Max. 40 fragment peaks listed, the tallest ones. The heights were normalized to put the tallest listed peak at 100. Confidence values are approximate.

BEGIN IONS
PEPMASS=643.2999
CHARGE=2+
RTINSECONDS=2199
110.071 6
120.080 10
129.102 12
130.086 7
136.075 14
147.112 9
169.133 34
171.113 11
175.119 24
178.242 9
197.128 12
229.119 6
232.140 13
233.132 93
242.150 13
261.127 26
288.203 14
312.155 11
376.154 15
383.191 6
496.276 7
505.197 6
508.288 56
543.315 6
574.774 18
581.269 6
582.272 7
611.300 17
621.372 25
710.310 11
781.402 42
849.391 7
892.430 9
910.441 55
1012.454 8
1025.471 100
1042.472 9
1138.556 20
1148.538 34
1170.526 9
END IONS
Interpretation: M[Oxidation]LDEC[Carbamidomethyl]IGYLR
Reliability: confident
Alternative assignments: none close
Calculated monoisotopic mass: 1284.5842 Da; Mass error: +0.8 ppm; Share of listed intensity explained: 70%; Cleavages seen: 8 of 9; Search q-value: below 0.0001; Observed mass: 1284.585 Da; Order taken from the database: G7-Y8
Matched peaks: 136.075 (Imm-Y); 171.113 (internal-IG); 175.119 (y1); 197.128 (b2-CH4SO); 229.119 (internal-LD); 233.132 (a2); 261.127 (b2); 288.203 (y2); 312.155 (b3-CH4SO); 376.154 (b3); 505.197 (b4); 508.288 (y4); 611.300 (prec-CH4SO^2); 621.372 (y5); 781.402 (y6); 892.430 (y7-H2O); 910.441 (y7); 1025.471 (y8); 1138.556 (y9)

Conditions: The sample is from Prevotella intermedia ATCC 25611 = DSM 20706. Sample conditions: strain: ATCC 25611; medium: brain-heart infusion and tryptic soy broth with hemin, vitamin K and cysteine; time: 24 h growth. Protease used: trypsin. Measurements were performed with Orbitrap Fusion Lumos as the instrument.